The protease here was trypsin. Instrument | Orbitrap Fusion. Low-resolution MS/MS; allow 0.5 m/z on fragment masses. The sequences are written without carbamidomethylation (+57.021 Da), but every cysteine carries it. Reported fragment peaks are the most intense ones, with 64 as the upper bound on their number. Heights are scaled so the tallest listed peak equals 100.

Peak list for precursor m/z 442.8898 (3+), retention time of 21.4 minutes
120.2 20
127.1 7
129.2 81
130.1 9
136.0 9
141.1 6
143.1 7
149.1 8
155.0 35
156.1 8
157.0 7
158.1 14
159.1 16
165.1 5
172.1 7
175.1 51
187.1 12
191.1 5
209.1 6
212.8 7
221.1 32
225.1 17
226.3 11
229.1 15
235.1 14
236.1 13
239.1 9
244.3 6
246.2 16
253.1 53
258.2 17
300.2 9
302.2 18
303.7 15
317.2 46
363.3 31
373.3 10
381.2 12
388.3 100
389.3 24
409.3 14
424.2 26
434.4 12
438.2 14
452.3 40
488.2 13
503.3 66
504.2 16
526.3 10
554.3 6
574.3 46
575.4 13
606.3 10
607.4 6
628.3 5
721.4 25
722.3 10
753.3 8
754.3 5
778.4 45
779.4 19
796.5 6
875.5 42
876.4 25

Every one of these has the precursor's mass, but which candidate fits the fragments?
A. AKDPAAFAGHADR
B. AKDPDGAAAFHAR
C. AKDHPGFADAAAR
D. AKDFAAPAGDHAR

Selected: C, AKDHPGFADAAAR.

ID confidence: almost certain
Peak identities: y4 at 388.3; y5 at 503.3; y1 at 175.1; y6 at 574.3; y3 at 317.2; y8 at 778.4; y9 at 875.5; b4 at 452.3; a4 at 424.2; y9 M+1 at 876.4; y7 at 721.4; y4 M+1 at 389.3; F immonium at 120.2; y8 M+1 at 779.4; y5 M+1 at 504.2; y2 at 246.2; b6^2 at 303.7; y9^2 at 438.2; y1-NH3 or b3^2 at 158.1; y6 M+1 at 575.4; b6 at 606.3; y7 M+1 at 722.3; y3-NH3 at 300.2; b7 at 753.3; a2 at 172.1; y12^2 at 628.3; b7 M+1 at 754.3